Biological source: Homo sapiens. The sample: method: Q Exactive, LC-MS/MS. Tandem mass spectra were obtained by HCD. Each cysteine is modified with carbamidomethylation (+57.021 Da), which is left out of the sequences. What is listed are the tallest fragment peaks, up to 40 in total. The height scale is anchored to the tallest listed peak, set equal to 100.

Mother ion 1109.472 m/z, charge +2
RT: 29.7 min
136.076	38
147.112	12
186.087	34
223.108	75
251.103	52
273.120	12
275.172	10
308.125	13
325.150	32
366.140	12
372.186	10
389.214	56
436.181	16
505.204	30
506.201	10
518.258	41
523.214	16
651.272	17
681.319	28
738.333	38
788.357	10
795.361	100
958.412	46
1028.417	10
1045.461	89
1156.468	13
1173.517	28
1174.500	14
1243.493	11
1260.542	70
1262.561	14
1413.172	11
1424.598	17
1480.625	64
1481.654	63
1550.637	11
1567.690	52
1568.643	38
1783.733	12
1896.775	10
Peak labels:
mz,ion
147.11,y1
275.17,y2
389.21,y3
518.26,y4
681.32,y5
738.33,y6
795.36,y7
958.41,y8
1045.46,y9
1173.52,y10
1260.54,y11
1567.69,y14
251.10,b2
308.13,b3
436.18,b4
523.21,b5
651.27,b6
1480.63,b14
372.19,y3-NH3
1028.42,y9-NH3
1550.64,y14-NH3
505.20,b5-H2O
1156.47,b11-NH3
1243.49,b12-NH3
223.11,a2
186.09,int GQ
273.12,int GQS
136.08,imm Y
Peptide call: SYGQSQSGYSQSYGGYENQK
Conf.: 0.99
Theoretical neutral mass: 2216.9247 Da; From protein: TATA-binding protein-associated factor 2N (TAF15, Q92804); Protein positions: 55-74; Observed mass: 2216.929 Da; Stretches of unproven order: S1-Y2, S7-Y9